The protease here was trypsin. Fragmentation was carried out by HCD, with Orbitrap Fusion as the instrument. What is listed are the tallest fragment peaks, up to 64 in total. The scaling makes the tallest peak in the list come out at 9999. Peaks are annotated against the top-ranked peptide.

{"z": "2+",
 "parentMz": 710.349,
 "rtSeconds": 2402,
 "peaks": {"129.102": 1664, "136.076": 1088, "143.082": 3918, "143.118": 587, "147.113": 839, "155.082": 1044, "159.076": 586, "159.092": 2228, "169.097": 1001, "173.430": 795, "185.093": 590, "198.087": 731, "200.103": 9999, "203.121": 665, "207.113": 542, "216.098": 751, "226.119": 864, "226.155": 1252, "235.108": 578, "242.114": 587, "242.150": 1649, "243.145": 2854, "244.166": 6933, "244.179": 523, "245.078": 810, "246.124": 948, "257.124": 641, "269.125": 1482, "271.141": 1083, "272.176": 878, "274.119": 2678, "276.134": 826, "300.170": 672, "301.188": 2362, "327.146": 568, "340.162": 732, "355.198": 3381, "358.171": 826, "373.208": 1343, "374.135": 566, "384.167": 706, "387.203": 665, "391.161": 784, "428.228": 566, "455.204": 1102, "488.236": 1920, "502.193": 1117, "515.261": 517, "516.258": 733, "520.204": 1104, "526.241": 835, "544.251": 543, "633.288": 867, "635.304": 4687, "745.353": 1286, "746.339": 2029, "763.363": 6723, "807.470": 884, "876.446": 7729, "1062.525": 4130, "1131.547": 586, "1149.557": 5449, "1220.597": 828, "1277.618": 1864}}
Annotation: y1 +K at 147.113; y2 +P at 244.166; y3 +E at 373.208; y4 +D at 488.236; y5 +F at 635.304; y6 +Q at 763.363; y7 +I at 876.446; y8 +W at 1062.525; y9 +S at 1149.557; y10 +A at 1220.597; y11 +G at 1277.618; b2 +AA at 143.082; b3 +G at 200.103; b4 +A at 271.141; b5 +S at 358.171; b6 +W at 544.251; y1-H2O at 129.102; y2-H2O at 226.155; y3-H2O at 355.198; y6-H2O at 745.353; y6-NH3 at 746.339; y9-H2O at 1131.547; b5-H2O at 340.162; b6-H2O at 526.241; a4 at 243.145; a6 at 516.258; int AS at 159.076; int GAS-H2O at 198.087; int GAS at 216.098; int IQ at 242.150; int DE at 245.078; int SW-CO at 246.124; int WI-CO at 272.176; int SW at 274.119; int QF at 276.134; int WI at 300.170; int SWI at 387.203; int QFD at 391.161; int WIQ at 428.228; int SWIQ at 515.261; int QFDE at 520.204; W immonium at 159.092
Peptide call: AAGASWIQFDEPK
Estimated probability: 99%
Calculated mass: 1418.6830 Da
Intensity explained: 83%
Bond coverage: 11 of 12
Stretches of unproven order: none